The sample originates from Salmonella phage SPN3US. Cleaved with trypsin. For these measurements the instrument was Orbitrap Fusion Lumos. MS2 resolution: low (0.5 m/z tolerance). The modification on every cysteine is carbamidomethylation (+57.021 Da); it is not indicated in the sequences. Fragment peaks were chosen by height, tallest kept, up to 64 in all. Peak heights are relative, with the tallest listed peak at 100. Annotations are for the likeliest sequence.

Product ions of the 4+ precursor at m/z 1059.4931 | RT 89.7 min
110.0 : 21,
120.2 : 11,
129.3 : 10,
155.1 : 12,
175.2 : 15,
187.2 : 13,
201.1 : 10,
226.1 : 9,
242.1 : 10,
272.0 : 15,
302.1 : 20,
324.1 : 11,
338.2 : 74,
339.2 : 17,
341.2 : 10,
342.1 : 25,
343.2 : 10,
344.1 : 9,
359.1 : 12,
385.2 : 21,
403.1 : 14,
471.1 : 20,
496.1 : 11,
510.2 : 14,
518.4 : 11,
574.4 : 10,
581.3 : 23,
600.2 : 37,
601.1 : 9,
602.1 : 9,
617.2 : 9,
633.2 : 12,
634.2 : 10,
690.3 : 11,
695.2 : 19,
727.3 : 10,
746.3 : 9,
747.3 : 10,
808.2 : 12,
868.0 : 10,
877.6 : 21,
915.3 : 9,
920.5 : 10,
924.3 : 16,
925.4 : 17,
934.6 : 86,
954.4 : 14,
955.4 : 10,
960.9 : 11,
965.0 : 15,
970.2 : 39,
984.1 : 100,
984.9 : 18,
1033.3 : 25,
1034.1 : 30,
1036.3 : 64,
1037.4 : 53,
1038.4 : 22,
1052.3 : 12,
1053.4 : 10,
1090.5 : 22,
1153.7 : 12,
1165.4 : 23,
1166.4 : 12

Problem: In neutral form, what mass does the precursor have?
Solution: With 1.00728 as the proton mass, (m/z − 1.00728) × 4 = 4233.943 Da.

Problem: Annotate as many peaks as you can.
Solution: 110.0 [immonium H]; 324.1 [b3-H2O]; 338.2 [y2]; 342.1 [b3]; 471.1 [b4]; 510.2 [y4]; 581.3 [y5]; 600.2 [b5]; 601.1 [b5+i]; 690.3 [y12²⁺]; 695.2 [y6]; 808.2 [y7 or b7-NH3]; 877.6 [b15²⁺]; 924.3 [b8]; 934.6 [b17²⁺]; 965.0 [y17²⁺]; 984.1 [b18²⁺]; 1033.3 [b19²⁺]; 1036.3 [y9]; 1165.4 [y10]; 1166.4 [y10+i]

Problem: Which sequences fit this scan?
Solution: GFHEEPQVLHYDADDGGVVLQPGM(ox)TFTIEPMLNAGDYR - very likely

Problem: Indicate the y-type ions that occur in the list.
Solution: y2, y4, y5, y6, y9, y10, y12 and y17.

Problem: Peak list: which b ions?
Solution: b3, b4, b5, b8, b15, b17, b18 and b19.

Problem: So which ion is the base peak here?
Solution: Identity of m/z 984.1: b18²⁺ - the first 18 residues (GFHEEPQVLHYDADDGGV), charge 2+.

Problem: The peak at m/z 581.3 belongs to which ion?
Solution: Peak at m/z 581.3, assigned y5: the last 5 residues (AGDYR), charge 1+.